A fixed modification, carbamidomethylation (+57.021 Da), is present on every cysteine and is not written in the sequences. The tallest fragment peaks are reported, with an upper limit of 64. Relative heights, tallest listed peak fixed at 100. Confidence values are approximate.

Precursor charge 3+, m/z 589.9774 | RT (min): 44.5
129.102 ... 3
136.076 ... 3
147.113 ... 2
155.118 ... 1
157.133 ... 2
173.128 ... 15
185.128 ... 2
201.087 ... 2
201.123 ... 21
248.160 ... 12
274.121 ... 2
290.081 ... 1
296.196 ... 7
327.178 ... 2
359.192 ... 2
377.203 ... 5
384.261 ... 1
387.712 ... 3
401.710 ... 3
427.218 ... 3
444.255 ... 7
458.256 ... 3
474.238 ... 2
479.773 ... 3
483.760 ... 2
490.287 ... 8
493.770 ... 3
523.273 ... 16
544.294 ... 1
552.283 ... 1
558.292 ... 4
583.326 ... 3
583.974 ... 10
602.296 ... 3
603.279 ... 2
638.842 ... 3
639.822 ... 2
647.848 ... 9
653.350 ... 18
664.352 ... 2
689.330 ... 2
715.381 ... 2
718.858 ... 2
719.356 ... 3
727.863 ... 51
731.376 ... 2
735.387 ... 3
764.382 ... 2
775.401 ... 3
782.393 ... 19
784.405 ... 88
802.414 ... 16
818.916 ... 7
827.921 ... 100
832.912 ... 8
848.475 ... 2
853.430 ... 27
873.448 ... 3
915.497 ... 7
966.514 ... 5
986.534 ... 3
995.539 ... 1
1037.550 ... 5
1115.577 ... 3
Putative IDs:
1) LSLCEKALAEYLETK, 99%
Chemical formula: C78H130N18O26S
Fragment matches: [(129.102, "y1-H2O"), (136.076, "Y immonium"), (147.113, "y1"), (157.133, "int(AL-CO)"), (173.128, "a2"), (185.128, "int(AL)"), (201.087, "int(AE)"), (201.123, "b2"), (248.160, "y2"), (274.121, "int(LC)"), (290.081, "int(CE)"), (296.196, "b3-H2O"), (327.178, "y5^2"), (359.192, "y3-H2O"), (377.203, "y3"), (384.261, "int(KALA)"), (401.710, "b7^2"), (427.218, "y7^2"), (458.256, "b8^2"), (474.238, "b4"), (483.760, "y8^2"), (490.287, "y4"), (493.770, "b9^2"), (523.273, "y13^3"), (552.283, "y14^3"), (558.292, "b10^2"), (583.326, "y10^2"), (583.974, "precursor-H2O^3"), (603.279, "b5"), (638.842, "y11-H2O^2"), (639.822, "b11^2"), (647.848, "y11^2"), (653.350, "y5"), (718.858, "y12-H2O^2"), (719.356, "y12-NH3^2"), (727.863, "y12^2"), (731.376, "b6"), (764.382, "y6-H2O"), (775.401, "y13-H2O^2"), (782.393, "y6"), (784.405, "y13^2"), (802.414, "b7"), (818.916, "y14-H2O^2"), (827.921, "y14^2"), (853.430, "y7"), (915.497, "b8"), (966.514, "y8"), (986.534, "b9"), (1037.550, "y9"), (1115.577, "b10")]

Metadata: The sample: run type: standard. Fragmentation method: HCD. The peptides are synthetic standards.